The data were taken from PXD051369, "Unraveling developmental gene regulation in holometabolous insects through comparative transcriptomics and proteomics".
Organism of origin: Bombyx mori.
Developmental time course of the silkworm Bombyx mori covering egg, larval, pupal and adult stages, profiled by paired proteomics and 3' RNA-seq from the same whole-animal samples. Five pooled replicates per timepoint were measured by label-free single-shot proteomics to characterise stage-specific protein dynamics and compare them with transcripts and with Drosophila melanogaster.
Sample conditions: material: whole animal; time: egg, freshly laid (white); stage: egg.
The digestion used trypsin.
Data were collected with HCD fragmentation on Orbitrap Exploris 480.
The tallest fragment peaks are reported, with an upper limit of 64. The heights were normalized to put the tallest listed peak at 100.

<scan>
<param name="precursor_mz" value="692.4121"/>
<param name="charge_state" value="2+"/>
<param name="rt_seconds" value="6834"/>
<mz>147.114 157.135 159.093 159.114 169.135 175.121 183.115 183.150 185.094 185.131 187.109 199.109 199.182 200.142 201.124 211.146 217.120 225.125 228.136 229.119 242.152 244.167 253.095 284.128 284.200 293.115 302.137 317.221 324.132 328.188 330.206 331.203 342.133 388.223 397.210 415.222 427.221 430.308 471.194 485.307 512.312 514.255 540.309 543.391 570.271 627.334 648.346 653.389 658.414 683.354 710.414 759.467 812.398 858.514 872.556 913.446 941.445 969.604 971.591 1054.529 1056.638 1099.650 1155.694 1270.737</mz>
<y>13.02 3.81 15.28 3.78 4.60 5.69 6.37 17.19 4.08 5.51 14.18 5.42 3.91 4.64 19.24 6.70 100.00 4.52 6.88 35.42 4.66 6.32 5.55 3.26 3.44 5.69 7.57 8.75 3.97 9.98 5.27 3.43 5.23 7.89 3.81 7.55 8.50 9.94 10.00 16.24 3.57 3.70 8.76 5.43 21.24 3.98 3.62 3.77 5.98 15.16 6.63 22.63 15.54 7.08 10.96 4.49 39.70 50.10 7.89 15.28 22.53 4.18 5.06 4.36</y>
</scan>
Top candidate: LDVSPITDIIGIK (almost certain, 99%)
Monoisotopic mass: 1382.8021 Da; Matched intensity: 40%; Bond coverage: 11 of 12; From protein: Electron transfer flavoprotein subunit alpha (A0A8R2LUX5); Organism: Bombyx mori; Measured neutral mass: 1382.810 Da
Ions assigned:
- y1 +K, 147.114
- y3 +GI, 317.221
- y4 +I, 430.308
- y5 +I, 543.391
- y6 +D, 658.414
- y7 +T, 759.467
- y8 +I, 872.556
- y9 +P, 969.604
- y9²⁺, 485.307
- y10 +S, 1056.638
- y11 +V, 1155.694
- y12 +D, 1270.737
- b2 +LD, 229.119
- b3 +V, 328.188
- b4 +S, 415.222
- b4-H2O, 397.210
- a2, 201.124
- internal DVS-H2O, 284.128
- internal IIG, 284.200
- internal DVS, 302.137
- internal PITD, 427.221
- internal PITDI, 540.309
- internal PITDII, 653.389